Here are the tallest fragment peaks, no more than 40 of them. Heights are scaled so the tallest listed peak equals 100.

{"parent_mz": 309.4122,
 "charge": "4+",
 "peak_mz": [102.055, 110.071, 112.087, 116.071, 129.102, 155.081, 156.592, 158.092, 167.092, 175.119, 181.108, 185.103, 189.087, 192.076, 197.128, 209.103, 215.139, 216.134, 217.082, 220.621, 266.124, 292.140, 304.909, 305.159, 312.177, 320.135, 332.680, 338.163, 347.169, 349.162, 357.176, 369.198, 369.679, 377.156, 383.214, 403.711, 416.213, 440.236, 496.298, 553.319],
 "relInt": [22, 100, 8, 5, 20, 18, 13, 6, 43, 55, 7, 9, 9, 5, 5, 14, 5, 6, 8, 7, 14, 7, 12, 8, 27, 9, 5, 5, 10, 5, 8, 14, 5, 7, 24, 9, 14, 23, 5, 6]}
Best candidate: EAHKSEIAH(cam)R
Reliability: 30%
Explained peaks: 102.055 -> a1, 110.071 -> H immonium, 112.087 -> R-NH3 immonium, 158.092 -> y1-NH3, 175.119 -> y1, 181.108 -> int(AH-CO), 185.103 -> y2(2+), 189.087 -> int(SE-CO), 209.103 -> int(AH), 216.134 -> int(KS), 217.082 -> int(SE), 220.621 -> y3(2+), 266.124 -> int(AH(cam)), 304.909 -> precursor-H2O(4+), 305.159 -> precursor-NH3(4+), 320.135 -> b3-H2O, 332.680 -> y5-H2O(2+), 369.198 -> y2, 440.236 -> y3, 553.319 -> y4

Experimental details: Material from Rattus norvegicus was analysed. Recorded for this sample: method: nanoLC-MS/MS, data-dependent acquisition, label-free. Digested with trypsin.